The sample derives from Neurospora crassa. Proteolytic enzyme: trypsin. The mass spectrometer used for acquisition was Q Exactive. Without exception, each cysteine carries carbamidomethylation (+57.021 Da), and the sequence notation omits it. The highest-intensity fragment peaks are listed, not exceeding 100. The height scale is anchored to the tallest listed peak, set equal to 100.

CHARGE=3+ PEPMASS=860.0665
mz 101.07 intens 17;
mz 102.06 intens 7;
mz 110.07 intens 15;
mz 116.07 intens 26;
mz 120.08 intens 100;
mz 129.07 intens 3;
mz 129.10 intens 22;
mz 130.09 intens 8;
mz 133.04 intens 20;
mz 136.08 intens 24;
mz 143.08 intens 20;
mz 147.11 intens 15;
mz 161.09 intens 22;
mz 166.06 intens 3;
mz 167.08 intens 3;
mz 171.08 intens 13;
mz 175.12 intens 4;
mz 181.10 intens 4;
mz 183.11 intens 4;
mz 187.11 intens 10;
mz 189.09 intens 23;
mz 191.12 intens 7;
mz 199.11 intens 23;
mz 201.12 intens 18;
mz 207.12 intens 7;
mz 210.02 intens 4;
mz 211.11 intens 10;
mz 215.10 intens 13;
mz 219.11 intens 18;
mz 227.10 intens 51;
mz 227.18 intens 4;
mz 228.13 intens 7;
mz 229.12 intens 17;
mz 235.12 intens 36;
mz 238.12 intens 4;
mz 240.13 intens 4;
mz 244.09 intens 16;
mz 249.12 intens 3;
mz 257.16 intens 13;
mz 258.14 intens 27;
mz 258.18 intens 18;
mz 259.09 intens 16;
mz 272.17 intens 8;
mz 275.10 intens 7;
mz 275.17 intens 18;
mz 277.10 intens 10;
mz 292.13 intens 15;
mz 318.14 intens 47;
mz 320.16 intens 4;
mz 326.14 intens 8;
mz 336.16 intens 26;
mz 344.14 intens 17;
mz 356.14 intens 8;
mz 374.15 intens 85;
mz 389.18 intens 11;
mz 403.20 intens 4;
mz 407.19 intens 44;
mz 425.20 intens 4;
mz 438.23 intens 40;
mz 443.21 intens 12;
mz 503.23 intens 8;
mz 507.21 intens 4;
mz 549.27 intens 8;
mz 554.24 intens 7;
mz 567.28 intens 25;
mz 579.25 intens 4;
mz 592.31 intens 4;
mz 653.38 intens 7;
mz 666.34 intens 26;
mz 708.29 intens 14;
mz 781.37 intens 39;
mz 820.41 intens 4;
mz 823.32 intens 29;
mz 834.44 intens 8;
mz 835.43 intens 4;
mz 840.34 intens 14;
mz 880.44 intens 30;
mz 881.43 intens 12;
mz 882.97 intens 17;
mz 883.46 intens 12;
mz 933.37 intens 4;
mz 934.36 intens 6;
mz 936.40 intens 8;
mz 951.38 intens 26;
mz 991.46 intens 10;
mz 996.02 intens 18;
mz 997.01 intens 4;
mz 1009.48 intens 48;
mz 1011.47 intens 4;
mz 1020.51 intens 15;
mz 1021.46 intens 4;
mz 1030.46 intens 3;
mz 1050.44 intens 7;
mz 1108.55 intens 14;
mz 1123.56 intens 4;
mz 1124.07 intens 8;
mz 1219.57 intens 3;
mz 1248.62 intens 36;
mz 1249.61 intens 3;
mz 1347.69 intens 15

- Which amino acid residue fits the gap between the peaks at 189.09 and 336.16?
  Spacing 147.07 -> phenylalanine (F), residue mass 147.07.

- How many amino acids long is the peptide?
  22 amino acid residues.

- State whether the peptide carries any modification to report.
  No modification to report.

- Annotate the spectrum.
  y1 at 147.11; y2 at 275.17; y3 at 438.23; y4 at 567.28; y5 at 666.34; y6 at 781.37; y7 at 880.44; y8 at 1009.48; y9 at 1108.55; b2 at 189.09; b3 at 336.16; b4 at 407.19; y1-H2O at 129.10; y1-NH3 at 130.09; y2-H2O at 257.16; y2-NH3 at 258.14; y3-NH3^2 at 211.11; y4-H2O at 549.27; y17-NH3^2 at 1021.46; b2-H2O at 171.08; b3-H2O at 318.14; b4-H2O at 389.18; a2 at 161.09; internal-VD-CO at 187.11; internal-FA-CO at 191.12; internal-VE-CO at 201.12; internal-PH-CO at 207.12; internal-VD at 215.10; internal-FA at 219.11; internal-QV at 228.13; internal-VE at 229.12; internal-PH at 235.12; internal-EN at 244.09; internal-TF at 249.12; internal-YQ at 292.13; internal-TFA at 320.16; internal-EVD-H2O at 326.14; internal-EVD at 344.14; internal-VEVD at 443.21; internal-DVEY at 507.21; imm. Q at 101.07; imm. E at 102.06; imm. H at 110.07; imm. F at 120.08; imm. Y at 136.08

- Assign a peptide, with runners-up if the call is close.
  STFAIPHTENEDQVEVDVEYQK
P(correct): 0.99

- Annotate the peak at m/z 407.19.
  m/z 407.19 is due to b4, that is, the first 4 residues (STFA), charge 1+.

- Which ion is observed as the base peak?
  It is imm. F at m/z 120.08: the immonium ion of phenylalanine.